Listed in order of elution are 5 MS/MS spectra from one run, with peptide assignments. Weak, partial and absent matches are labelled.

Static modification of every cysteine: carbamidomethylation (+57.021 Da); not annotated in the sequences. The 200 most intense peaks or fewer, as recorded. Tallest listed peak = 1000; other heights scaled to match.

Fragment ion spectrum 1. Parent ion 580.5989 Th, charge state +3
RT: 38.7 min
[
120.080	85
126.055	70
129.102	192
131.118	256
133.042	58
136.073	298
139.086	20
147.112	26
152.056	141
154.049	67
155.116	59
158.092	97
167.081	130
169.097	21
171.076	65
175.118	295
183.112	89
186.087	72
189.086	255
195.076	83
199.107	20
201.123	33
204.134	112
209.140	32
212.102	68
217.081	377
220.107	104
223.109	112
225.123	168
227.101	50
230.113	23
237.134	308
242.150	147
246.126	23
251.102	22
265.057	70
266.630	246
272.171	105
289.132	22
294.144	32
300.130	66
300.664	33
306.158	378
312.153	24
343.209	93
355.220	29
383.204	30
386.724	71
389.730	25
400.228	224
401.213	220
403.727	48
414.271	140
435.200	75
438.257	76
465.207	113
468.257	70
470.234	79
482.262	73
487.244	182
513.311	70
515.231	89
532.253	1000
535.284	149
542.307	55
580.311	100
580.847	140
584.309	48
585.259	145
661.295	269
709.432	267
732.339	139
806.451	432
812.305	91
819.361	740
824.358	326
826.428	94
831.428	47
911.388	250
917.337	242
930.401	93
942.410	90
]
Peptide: VHKPS(ph)SLSYEPEMR
P(correct): 0.55
Other contenders: VHKPSS(ph)LSYEPEMR, probability 0.40
Species: Homo sapiens | Measured neutral mass: 1738.775 Da
Peak identities (best match): [(158.09, "y1-NH3"), (175.12, "y1"), (209.14, "a2"), (237.13, "b2"), (266.63, "y4++"), (289.13, "y2-NH3"), (306.16, "y2"), (435.20, "y3"), (515.23, "y4-NH3"), (532.25, "y4"), (661.30, "y5"), (824.36, "y6"), (911.39, "y7")]

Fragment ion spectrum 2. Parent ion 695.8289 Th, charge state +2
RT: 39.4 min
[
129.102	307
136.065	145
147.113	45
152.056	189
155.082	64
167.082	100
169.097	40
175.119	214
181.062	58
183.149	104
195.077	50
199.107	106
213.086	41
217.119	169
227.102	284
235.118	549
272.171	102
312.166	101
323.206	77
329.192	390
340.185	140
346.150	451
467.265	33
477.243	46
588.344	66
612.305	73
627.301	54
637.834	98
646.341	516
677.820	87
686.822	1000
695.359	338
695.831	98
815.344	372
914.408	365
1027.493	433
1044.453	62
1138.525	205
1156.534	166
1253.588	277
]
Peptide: HPEIVGY(ph)SVPGR
P(correct): 0.99
Other contenders: none
Theoretical neutral mass: 1389.6442 Da | Mass error: -0.7 ppm | Species: Homo sapiens | Measured neutral mass: 1389.643 Da
Peak identities: [(155.08, "internal PG"), (175.12, "y1"), (199.11, "internal PE-CO"), (227.10, "internal PE"), (235.12, "b2"), (312.17, "y3-NH3"), (329.19, "y3"), (340.19, "internal PEI"), (346.15, "b3-H2O"), (477.24, "b4"), (627.30, "y11++"), (686.82, "parent-H2O++"), (695.83, "parent++"), (815.34, "y7"), (914.41, "y8"), (1027.49, "y9"), (1044.45, "b9-H2O"), (1138.53, "y10-H2O"), (1156.53, "y10"), (1253.59, "y11")]

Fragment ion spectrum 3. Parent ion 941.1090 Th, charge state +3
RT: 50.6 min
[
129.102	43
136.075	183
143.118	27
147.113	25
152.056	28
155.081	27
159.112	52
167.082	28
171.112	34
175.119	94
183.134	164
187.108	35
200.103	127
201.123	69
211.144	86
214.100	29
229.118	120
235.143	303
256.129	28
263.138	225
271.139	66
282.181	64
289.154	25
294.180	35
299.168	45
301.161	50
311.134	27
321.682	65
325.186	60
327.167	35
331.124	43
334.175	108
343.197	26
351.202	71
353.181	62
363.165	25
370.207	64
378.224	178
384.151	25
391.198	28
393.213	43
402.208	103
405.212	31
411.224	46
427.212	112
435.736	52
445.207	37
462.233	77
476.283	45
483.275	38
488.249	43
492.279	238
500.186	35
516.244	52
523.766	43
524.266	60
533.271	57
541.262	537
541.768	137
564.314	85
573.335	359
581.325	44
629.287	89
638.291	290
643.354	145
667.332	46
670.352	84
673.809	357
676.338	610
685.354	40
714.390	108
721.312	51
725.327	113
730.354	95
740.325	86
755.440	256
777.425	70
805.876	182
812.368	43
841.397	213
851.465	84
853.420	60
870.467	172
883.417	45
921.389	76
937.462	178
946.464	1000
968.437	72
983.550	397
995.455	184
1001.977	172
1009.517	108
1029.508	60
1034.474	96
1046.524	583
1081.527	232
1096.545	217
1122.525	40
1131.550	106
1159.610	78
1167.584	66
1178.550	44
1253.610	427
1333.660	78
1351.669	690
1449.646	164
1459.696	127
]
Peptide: YVAQAGLEPLASGDPSASASHAAGITGS(ph)R
P(correct): 0.80
Other contenders: YVAQAGLEPLASGDPSASASHAAGIT(ph)GSR, probability 0.20
Species: Homo sapiens | Measured neutral mass: 2820.305 Da
Peak identities (best match): [(136.08, "immonium Y"), (143.12, "internal VA-CO"), (171.11, "internal VA"), (175.12, "y1"), (200.10, "internal AQ"), (211.14, "internal PL"), (235.14, "a2"), (256.13, "internal PSA"), (263.14, "b2"), (271.14, "internal AQA"), (282.18, "internal PLA"), (301.16, "y3-H3PO4"), (331.12, "internal ASGD"), (334.18, "b3"), (343.20, "internal AGIT"), (370.21, "internal VAQA"), (402.21, "y4-H3PO4"), (411.22, "internal EPLA"), (445.21, "b4-NH3"), (462.23, "b4"), (500.19, "y4"), (516.24, "b5-NH3"), (533.27, "b5"), (541.26, "internal PLASGD"), (643.35, "y7-H3PO4"), (676.34, "y15-H3PO4++"), (714.39, "y8-H3PO4"), (725.33, "y15++"), (805.88, "y18-H3PO4++"), (812.37, "y8"), (841.40, "y19-H3PO4++"), (946.46, "y21-H3PO4++"), (995.46, "y21++"), (1009.52, "y11-H3PO4"), (1131.55, "y25-H3PO4++"), (1167.58, "y13-H3PO4"), (1351.67, "y15-H3PO4"), (1449.65, "y15")]

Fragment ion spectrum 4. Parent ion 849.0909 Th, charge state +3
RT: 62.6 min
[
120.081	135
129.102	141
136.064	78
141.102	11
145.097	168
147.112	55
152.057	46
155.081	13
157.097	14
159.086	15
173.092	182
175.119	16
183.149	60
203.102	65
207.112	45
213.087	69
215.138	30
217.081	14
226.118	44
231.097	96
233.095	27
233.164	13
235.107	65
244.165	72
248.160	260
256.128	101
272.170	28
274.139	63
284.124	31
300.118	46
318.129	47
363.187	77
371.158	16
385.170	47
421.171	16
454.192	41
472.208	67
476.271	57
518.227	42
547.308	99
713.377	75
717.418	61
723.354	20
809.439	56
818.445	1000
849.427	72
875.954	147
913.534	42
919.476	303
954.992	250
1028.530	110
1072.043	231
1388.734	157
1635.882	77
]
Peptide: TATESFASDPILY(ph)RPVAVALDTK
P(correct): 0.99
Other contenders: none
Theoretical neutral mass: 2544.2513 Da | Mass error: -0.2 ppm | Species: Homo sapiens | Measured neutral mass: 2544.251 Da
Peak identities: [(120.08, "immonium F"), (129.10, "y1-H2O"), (145.10, "a2"), (147.11, "y1"), (155.08, "b2-H2O"), (173.09, "b2"), (203.10, "internal TE-CO"), (207.11, "internal SF-CO"), (213.09, "internal DP"), (217.08, "internal ES"), (231.10, "internal TE"), (235.11, "internal SF"), (248.16, "y2"), (256.13, "b3-H2O"), (274.14, "b3"), (300.12, "internal SDP"), (318.13, "internal TES"), (363.19, "y3"), (371.16, "internal ASDP"), (385.17, "b4-H2O"), (421.17, "internal FASD"), (472.21, "b5-H2O"), (476.27, "y4"), (547.31, "y5"), (713.38, "y12++"), (717.42, "y7"), (723.35, "internal PILY(ph)R"), (809.44, "y14-H2O++"), (818.45, "y14++"), (875.95, "y15++"), (913.53, "y9"), (919.48, "y16++"), (954.99, "y17++"), (1028.53, "y18++"), (1072.04, "y19++"), (1635.88, "y14")]

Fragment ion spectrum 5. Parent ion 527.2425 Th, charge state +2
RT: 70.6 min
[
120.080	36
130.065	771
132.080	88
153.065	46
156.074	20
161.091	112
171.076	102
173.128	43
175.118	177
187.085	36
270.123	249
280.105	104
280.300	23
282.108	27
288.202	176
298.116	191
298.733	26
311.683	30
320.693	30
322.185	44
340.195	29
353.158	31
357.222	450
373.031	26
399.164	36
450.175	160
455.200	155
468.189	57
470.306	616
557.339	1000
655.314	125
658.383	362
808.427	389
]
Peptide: (pyro)-QWTSLS(ph)LR
P(correct): 0.99
Other contenders: none
Theoretical neutral mass: 1052.4692 Da | Mass error: +1.2 ppm | Species: Homo sapiens | Measured neutral mass: 1052.470 Da
Peak identities: [(175.12, "y1"), (270.12, "a2"), (280.11, "b2-H2O"), (288.20, "y2"), (298.12, "b2"), (357.22, "y3-H3PO4"), (399.16, "b3"), (455.20, "y3"), (468.19, "b4-H2O"), (470.31, "y4-H3PO4"), (557.34, "y5-H3PO4"), (655.31, "y5"), (658.38, "y6-H3PO4")]

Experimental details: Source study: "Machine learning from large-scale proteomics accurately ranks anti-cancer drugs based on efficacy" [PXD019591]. The analysed material came from Homo sapiens. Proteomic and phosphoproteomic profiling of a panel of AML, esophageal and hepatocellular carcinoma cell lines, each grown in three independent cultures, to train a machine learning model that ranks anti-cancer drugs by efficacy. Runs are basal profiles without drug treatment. Urea lysis, trypsin digestion, Oasis HLB desalting, TiO2 phosphopeptide enrichment; LC-MS/MS on Dionex UltiMate 3000 with Q Exactive Plus, 60 min gradient, data-dependent HCD acquisition. Recorded for this sample: material: cancer cell line. Digested with trypsin. Acquired on Q Exactive Plus.